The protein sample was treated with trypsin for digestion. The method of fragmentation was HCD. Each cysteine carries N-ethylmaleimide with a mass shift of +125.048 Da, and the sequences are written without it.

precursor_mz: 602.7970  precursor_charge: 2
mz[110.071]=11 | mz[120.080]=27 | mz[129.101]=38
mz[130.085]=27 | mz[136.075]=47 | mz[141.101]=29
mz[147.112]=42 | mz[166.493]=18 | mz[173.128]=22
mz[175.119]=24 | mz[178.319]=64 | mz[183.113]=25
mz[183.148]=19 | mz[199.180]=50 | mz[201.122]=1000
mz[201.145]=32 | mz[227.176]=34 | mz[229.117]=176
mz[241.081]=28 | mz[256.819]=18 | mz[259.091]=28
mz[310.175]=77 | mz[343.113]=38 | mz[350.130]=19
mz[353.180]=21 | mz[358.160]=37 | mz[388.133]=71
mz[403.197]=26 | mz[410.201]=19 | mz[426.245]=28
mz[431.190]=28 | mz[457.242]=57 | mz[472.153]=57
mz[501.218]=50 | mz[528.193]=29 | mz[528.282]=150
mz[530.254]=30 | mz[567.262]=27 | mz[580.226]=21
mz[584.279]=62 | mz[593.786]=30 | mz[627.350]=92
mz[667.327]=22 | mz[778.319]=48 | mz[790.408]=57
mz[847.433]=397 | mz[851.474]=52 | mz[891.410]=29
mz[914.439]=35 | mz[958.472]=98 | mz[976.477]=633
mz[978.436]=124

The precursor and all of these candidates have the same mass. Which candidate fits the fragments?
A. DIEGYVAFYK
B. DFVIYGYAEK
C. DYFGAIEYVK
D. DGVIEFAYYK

Final answer: A, DIEGYVAFYK. Counting the matched b and y ions gives 10 for A, 1 for B, 1 for C and 2 for D.

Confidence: secure
Peak identities:
120.080 F immonium
129.101 y1-H2O
130.085 y1-NH3
136.075 Y immonium
147.112 y1
201.122 a2
229.117 b2
310.175 y2
358.160 b3
457.242 y3
528.282 y4
593.786 precursor-H2O^2
627.350 y5
790.408 y6
847.433 y7
958.472 y8-H2O
976.477 y8